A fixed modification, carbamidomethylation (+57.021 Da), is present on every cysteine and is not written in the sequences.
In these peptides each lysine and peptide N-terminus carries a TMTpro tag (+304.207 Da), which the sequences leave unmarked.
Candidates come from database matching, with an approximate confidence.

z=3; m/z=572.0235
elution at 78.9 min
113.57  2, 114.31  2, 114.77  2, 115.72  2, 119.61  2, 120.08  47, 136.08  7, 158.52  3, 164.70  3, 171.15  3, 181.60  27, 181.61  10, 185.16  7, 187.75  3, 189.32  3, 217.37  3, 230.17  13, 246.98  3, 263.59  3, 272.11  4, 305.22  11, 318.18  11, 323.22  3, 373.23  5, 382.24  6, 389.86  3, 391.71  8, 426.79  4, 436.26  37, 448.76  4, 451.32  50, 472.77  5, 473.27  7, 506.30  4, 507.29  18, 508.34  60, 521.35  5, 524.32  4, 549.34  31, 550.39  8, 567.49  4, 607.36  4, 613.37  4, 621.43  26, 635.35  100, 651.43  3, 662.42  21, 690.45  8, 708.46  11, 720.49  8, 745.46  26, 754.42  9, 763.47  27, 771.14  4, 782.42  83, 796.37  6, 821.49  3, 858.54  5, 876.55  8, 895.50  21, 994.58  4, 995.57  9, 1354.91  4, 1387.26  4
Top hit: MAQFLVVLGK (almost certain)
Modified residues: only the fixed ones; Chemical formula: C68[13C]14H138N14[15N]4O18S; Monoisotopic mass: 1713.0508 Da; Bond coverage: 9 of 9; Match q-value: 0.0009; Protein match: UDP-glucose:glycoprotein glucosyltransferase 1 (Uggt2, E9Q4X2); Residues: 970-979; Precursor neutral mass: 1713.049 Da; Order taken from the database: none
Matched peaks: 120.08 -> imm F | 305.22 -> intact tag | 436.26 -> b1 | 451.32 -> y1 | 507.29 -> b2 | 508.34 -> y2 | 607.36 -> a3 | 621.43 -> y3 | 635.35 -> b3 | 720.49 -> y4 | 754.42 -> a4 | 782.42 -> b4 | 895.50 -> b5 | 994.58 -> b6

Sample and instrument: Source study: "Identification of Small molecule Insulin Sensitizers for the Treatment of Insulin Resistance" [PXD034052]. The origin of the sample is Mus musculus. Recorded for this sample: multiplex: pooled TMTpro-16plex channels of mixed experimental conditions. The protease here was trypsin. Acquisition: HCD on Orbitrap Eclipse.